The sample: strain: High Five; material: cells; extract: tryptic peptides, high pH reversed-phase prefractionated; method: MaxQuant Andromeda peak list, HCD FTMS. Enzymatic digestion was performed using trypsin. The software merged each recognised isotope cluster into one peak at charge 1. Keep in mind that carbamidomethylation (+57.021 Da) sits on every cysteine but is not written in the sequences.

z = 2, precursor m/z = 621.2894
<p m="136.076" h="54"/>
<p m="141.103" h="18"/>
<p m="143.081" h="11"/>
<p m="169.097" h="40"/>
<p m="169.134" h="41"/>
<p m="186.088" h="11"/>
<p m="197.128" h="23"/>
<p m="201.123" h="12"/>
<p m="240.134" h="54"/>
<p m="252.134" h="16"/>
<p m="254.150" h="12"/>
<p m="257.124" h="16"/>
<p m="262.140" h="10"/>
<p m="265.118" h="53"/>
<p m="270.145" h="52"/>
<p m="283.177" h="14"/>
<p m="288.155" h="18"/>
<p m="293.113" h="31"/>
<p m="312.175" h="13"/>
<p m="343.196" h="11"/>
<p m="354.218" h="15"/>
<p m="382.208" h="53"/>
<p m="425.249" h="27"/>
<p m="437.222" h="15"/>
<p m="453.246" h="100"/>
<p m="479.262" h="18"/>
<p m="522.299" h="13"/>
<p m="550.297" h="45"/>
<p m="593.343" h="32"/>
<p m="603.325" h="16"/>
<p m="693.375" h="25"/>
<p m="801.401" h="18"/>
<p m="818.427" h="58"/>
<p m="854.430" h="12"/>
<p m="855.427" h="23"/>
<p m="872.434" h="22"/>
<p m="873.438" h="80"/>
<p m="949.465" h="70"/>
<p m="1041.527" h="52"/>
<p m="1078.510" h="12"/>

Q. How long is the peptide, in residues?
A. 10 residues.

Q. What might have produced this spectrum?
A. YEMSQDLLDK - firm, 99%

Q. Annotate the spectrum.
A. 136.076 -> immonium Y | 262.140 -> y2 | 265.118 -> a2 | 293.113 -> b2 | 801.401 -> y7-NH3 | 818.427 -> y7 | 949.465 -> y8 | 1078.510 -> y9

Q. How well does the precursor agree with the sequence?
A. The m/z should be 621.2896 in theory, so the error is -0.2 ppm.